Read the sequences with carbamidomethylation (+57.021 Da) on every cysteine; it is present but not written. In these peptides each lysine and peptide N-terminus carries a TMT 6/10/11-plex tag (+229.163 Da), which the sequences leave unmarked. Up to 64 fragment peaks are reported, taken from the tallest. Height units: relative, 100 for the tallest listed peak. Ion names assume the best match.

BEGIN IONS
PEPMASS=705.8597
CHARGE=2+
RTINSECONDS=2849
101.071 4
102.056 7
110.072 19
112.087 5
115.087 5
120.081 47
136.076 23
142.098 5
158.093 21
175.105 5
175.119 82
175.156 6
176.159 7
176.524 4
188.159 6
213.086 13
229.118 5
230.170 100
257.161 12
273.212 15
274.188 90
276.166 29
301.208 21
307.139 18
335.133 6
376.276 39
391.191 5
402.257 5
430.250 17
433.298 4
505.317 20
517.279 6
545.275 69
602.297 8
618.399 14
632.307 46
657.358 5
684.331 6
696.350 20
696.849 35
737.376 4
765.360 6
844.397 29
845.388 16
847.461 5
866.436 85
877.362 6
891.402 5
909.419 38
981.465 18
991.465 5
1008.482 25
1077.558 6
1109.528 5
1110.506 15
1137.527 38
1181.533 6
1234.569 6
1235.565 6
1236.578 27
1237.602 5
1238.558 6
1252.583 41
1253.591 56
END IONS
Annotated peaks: y1+ +R = 175.119 | y2+ +V = 274.188 | y8+ = 866.436 | y9+ +D = 981.465 | y10+ +E = 1110.506 | b1+ +A = 301.208 | b2+ +E = 430.250 | b3+ +D = 545.275 | b4+ +G = 602.297 | b5+ +Y = 765.360 | b7+ +SG = 909.419 | b8+ +V = 1008.482 | b9+ +E = 1137.527 | y1-NH3+ = 158.093 | y2-NH3+ = 257.161 | b7-H2O+ = 891.402 | a1+ = 273.212 | a2+ = 402.257 | a3+ = 517.279 | a9+ = 1109.528 | parent-H2O++ = 696.849 | int VE = 229.118 | imm(E) = 102.056 | imm(R-NH3) = 112.087 | imm(Y) = 136.076 | intact tag = 230.170
Likeliest peptide: AEDGYSGVEVR (99%)
Mods: only the fixed ones | Chemical formula: C57[13C]4H96N15[15N]O22 | Calculated monoisotopic mass: 1409.6990 Da | Mass error: +4.2 ppm | Explained intensity: 57% | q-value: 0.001 | Protein: Small ribosomal subunit protein uS3 (Rps3, P62908) | Protein positions: 30-40 | Species: Mus musculus | Residues whose order the peaks leave open: S6-G7

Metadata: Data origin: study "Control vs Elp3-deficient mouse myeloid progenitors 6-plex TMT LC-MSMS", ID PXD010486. The sample was sourced from Mus musculus. Sample details: material: bone marrow myeloid progenitor cells (Lineage- Sca1- Kit+); genotypes mixed: control (Elp3 floxed) and Elp3-deficient (Elp3 floxed vav-iCre), 3 each. Cleaved with trypsin. Tandem mass spectra were obtained on Q Exactive.